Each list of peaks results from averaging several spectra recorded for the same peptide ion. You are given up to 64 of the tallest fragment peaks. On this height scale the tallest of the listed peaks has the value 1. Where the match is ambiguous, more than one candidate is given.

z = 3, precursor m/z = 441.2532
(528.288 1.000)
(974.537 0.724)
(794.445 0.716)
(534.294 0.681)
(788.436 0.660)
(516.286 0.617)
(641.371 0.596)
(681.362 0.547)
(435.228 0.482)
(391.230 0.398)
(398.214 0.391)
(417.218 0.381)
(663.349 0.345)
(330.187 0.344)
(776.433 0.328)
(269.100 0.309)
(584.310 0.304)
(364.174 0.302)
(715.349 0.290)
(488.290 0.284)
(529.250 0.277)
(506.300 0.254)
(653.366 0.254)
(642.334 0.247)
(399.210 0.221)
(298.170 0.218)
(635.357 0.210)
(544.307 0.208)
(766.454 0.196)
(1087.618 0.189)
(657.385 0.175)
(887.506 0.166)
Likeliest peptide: HPISVFLHMLK (firm)
Molecular formula: C63H100N16O13S
Monoisotopic mass: 1320.7376 Da
Share of listed intensity explained: 87%
Cleavages seen: 7 of 10
Order not fixed by the main ion series: H1-P2, M9-K11
Assignments: 269.100 [int. HM]; 298.170 [int. PIS]; 330.187 [b3-H2O]; 391.230 [y3]; 398.214 [int. FLH]; 399.210 [int. FLH isotope]; 417.218 [b4-H2O]; 435.228 [b4]; 506.300 [a5]; 516.286 [b5-H2O]; 528.288 [y4]; 529.250 [int. FLHM]; 534.294 [b5]; 544.307 [y9 2+]; 641.371 [y5]; 653.366 [a6]; 657.385 [int. PISVFL]; 663.349 [b6-H2O]; 681.362 [b6]; 766.454 [a7]; 776.433 [b7-H2O]; 788.436 [y6]; 794.445 [b7]; 887.506 [y7]; 974.537 [y8]; 1087.618 [y9]

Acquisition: Organism(s): Zea mays. For these spectra the fragmentation method was CID.